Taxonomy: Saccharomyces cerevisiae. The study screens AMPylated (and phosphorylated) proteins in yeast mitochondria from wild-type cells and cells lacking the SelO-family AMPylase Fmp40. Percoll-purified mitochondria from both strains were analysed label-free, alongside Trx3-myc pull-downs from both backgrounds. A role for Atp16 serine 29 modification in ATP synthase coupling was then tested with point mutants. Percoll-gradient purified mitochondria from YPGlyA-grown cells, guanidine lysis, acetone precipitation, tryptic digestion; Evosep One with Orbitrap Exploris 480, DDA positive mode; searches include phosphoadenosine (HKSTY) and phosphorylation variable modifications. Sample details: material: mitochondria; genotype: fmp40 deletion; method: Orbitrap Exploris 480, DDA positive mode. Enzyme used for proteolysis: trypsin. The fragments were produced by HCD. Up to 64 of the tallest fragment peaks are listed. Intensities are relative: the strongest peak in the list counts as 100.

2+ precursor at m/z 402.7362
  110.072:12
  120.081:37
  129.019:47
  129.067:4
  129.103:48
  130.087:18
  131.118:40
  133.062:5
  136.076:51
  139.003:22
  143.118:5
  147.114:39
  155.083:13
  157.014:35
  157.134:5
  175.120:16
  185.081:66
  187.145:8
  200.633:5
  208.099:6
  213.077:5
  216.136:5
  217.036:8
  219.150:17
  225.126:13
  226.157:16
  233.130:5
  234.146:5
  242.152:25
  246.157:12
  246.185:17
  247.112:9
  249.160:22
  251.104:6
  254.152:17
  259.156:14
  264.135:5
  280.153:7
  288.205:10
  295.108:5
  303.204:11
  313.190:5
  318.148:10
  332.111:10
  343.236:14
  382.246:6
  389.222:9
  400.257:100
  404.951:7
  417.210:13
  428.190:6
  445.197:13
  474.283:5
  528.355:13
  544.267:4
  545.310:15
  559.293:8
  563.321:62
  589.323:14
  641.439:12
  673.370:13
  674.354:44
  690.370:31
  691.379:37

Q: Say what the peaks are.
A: 400.257: y4, 563.321: y5, 136.076: immonium Y, 129.103: y1-H2O, 674.354: y6-NH3, 147.114: y1, 691.379: y6, 242.152: b2, 130.087: y1-NH3, 246.185: y2, 254.152: int PGV, 225.126: b2-NH3, 303.204: y3, 318.148: int YPG, 559.293: b5, 382.246: y4-H2O, 200.633: y4++

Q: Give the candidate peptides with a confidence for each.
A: IQYPGVK (very strong, 99%)

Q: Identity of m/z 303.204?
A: Ion y3 is the peak at m/z 303.204: the last 3 residues (GVK), charge 1+.

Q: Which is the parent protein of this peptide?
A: Atypical kinase COQ8, mitochondrial (COQ8, P27697), residues 217 to 223.

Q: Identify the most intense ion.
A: The peak at m/z 400.257 is assigned to y4, which represents the last 4 residues (PGVK), charge 1+.

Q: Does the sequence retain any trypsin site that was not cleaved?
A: No site was missed.